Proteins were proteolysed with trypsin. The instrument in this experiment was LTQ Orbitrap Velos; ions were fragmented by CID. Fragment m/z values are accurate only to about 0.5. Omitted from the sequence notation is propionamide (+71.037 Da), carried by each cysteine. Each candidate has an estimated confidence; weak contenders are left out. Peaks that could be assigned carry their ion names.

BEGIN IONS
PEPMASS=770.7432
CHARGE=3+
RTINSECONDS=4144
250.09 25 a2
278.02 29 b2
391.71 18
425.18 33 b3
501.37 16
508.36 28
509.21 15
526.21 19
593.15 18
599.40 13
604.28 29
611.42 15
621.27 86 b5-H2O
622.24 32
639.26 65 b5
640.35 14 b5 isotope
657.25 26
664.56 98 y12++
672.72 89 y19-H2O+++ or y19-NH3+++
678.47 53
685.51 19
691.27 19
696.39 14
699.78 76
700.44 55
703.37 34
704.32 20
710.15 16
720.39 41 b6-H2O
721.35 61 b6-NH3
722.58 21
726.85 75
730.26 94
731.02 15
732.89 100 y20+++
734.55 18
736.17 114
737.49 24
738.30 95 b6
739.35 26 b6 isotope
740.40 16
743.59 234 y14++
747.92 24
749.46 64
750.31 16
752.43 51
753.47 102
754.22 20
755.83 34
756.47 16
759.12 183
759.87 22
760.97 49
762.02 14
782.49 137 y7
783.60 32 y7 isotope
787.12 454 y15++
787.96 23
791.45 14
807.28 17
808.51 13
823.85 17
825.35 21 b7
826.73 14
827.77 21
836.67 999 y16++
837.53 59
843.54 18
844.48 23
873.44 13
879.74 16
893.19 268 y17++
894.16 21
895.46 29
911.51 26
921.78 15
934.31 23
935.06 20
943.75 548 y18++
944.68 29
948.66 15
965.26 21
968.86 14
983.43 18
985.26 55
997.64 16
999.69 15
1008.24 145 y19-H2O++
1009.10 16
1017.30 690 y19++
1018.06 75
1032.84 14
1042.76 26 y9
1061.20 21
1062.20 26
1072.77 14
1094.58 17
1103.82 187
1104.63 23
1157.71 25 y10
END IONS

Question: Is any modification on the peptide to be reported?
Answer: Yes, list oxidation on M3.

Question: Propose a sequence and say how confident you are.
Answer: NYM[+15.9949]TLVSSAGIDFLPAITRPK
Confidence: confident, 99%
Alternative assignments: none in contention